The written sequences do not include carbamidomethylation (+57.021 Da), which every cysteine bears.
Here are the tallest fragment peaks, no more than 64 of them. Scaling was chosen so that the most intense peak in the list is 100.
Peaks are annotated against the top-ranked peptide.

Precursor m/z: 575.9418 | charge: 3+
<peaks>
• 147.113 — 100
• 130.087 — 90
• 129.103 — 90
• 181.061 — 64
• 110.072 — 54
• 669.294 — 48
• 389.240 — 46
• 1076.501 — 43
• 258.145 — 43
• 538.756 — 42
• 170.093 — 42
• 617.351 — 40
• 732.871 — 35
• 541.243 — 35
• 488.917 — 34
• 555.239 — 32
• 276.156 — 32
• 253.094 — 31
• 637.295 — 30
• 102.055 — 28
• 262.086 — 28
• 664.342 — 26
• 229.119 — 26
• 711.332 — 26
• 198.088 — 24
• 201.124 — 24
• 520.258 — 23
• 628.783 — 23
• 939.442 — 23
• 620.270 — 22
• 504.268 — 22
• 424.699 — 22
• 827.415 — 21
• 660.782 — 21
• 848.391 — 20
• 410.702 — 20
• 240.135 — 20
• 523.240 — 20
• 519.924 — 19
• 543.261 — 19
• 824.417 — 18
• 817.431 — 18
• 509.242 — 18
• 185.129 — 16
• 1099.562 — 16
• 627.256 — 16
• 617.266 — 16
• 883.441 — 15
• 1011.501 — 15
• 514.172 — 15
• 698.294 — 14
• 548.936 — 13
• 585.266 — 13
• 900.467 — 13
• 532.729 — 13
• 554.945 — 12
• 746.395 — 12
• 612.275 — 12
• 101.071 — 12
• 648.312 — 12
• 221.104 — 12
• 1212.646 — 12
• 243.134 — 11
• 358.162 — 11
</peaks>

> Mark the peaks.
147.113  y1 +K
276.156  y2 +E
389.240  y3 +L
617.351  y5 +N[+0.9840]I
746.395  y6 +E
229.119  b2 +DI
358.162  b3 +E
555.239  b9²⁺
669.294  b11²⁺ +N[+0.9840]I
129.103  y1-H2O
130.087  y1-NH3
258.145  y2-H2O
660.782  b11-NH3²⁺
201.124  a2
102.055  immonium E
110.072  immonium H

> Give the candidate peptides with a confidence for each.
DIEEENLHEN[+0.9840]ILEK
Conf.: high
Close rivals: none

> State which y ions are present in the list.
y1, y2, y3, y5 and y6.

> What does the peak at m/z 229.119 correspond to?
The ion b2 accounts for m/z 229.119: the first 2 residues (DI), charge 1+.

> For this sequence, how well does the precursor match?
That is an error of -4.0 ppm, since the calculated m/z is 575.9441.

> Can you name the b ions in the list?
b2, b3, b9 and b11.